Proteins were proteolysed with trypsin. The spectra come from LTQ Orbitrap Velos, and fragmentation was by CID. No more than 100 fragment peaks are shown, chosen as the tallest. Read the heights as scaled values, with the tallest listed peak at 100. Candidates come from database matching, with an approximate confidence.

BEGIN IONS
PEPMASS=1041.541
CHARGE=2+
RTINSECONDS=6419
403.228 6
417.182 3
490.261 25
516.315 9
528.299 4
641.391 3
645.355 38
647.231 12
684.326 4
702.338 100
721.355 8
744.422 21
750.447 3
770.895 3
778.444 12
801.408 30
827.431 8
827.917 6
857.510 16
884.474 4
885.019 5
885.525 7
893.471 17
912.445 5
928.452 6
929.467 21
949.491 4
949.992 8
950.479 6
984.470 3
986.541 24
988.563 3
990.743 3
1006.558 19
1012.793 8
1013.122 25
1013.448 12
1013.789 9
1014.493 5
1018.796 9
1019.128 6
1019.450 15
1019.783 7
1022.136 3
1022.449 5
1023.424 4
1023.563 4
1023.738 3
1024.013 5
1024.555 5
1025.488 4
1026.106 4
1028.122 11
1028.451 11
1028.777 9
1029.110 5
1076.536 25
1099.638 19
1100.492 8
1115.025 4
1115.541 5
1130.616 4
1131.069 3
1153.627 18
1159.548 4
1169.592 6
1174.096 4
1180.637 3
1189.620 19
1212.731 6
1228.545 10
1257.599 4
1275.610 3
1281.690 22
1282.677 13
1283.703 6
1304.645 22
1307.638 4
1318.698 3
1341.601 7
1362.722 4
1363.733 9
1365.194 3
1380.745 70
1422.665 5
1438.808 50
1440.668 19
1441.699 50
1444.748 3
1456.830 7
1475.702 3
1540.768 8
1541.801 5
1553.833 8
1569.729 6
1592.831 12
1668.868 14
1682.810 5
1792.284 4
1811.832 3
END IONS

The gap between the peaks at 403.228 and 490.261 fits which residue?
The difference is 87.033, which corresponds to serine (S), residue mass 87.032.

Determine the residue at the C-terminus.
Arginine [R].

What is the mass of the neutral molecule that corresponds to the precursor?
The value is 2081.067 Da, the product of (m/z − 1.00728) and 2.

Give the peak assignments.
403.228 y3, 490.261 y4, 702.338 y6, 801.408 y7, 929.467 y8, 1076.536 y9, 1189.620 y10, 1304.645 y11, 1441.699 y12, 721.355 y12^2, 1540.768 y13, 770.895 y13^2, 827.431 y14^2, 928.452 y16^2, 641.391 b6, 778.444 b7, 893.471 b8, 1006.558 b9, 1153.627 b10, 1281.690 b11, 1380.745 b12, 1592.831 b14, 684.326 y6-H2O, 912.445 y8-NH3, 1362.722 b12-H2O, 1363.733 b12-NH3, 750.447 a7

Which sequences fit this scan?
LLSDLVHDLFQVPDSEVR
P(correct): 0.99